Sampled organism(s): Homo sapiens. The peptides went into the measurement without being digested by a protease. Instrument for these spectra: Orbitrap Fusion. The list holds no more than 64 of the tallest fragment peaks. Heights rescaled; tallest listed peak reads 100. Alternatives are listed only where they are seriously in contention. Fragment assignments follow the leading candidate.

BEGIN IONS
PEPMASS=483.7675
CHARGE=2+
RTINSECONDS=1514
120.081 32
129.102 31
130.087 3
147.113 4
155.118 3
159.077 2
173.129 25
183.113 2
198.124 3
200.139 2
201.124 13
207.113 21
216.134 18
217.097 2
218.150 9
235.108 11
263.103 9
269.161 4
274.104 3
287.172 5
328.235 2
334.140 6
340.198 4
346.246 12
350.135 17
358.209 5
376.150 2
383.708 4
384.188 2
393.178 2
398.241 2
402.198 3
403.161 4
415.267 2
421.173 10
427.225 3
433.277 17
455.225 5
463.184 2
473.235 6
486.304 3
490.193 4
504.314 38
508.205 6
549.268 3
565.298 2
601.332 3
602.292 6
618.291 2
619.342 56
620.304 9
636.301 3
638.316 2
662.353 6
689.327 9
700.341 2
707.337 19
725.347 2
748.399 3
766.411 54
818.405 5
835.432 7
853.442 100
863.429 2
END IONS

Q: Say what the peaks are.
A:
ion	m/z
immonium F	120.081
y1-H2O	129.102
y1-NH3	130.087
y1	147.113
int AS	159.077
a2	173.129
b2-H2O	183.113
int SK-H2O	198.124
y2-H2O	200.139
b2	201.124
int SF-CO	207.113
int SK	216.134
int SF-H2O	217.097
y2	218.150
int SF	235.108
int FD	263.103
int ASK-H2O	269.161
int DAS	274.104
int ASK	287.172
y3-H2O	328.235
int FDA	334.140
y3	346.246
int SFD	350.135
int ASKA	358.209
y7++	383.708
b8-NH3++	402.198
y4-H2O	415.267
int SFDA	421.173
y8++	427.225
y4	433.277
y5-H2O	486.304
y5	504.314
y6-H2O	601.332
y6	619.342
y7-H2O	748.399
y7	766.411
y8-H2O	835.432
y8	853.442

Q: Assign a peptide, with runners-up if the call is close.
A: ISFDASKAK (prob. 99%)

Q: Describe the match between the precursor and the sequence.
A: theoretical_mz=483.7664; error=+2.3 ppm.

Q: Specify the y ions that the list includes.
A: y1, y2, y3, y4, y5, y6, y7 and y8.

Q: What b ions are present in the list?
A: b2.

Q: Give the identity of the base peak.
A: The peak at m/z 853.442 is assigned to y8, which represents the last 8 residues (SFDASKAK), charge 1+.